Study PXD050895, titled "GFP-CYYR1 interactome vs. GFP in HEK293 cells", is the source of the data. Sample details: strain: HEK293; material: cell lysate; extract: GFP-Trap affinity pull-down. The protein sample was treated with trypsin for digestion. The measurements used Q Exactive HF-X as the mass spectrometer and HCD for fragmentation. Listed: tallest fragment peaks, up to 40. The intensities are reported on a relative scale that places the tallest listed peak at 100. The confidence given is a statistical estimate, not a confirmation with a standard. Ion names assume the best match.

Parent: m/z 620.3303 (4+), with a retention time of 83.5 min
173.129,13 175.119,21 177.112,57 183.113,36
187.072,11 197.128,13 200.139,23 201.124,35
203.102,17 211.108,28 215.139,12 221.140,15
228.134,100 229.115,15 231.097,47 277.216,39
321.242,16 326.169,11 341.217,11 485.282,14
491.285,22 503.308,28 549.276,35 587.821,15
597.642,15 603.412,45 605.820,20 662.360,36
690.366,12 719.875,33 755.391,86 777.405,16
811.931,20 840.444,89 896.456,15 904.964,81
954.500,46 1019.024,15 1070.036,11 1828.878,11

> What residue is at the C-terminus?
Arginine, symbol R.

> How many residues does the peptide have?
The peptide is 22 residues long.

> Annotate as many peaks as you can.
175.119 is y(1); 187.072 is internal EG; 197.128 is internal LT-18; 200.139 is a(2); 203.102 is internal TE-28; 211.108 is b(2)-17; 215.139 is internal LT; 228.134 is b(2); 231.097 is internal TE; 341.217 is b(3); 549.276 is y(9)(2+); 605.820 is y(10)(2+); 662.360 is y(11)(2+); 719.875 is y(12)(2+); 755.391 is y(13)(2+); 811.931 is y(14)(2+); 840.444 is y(15)(2+); 896.456 is y(16)-17(2+); 904.964 is y(16)(2+); 954.500 is y(17)(2+); 1019.024 is y(18)(2+)

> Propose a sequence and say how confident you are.
LNLTEVEGLADLIHAETEAQRR [99%]

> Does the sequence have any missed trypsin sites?
n = 1; after R21.

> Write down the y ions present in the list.
y1, y9, y10, y11, y12, y13, y14, y15, y16, y17 and y18.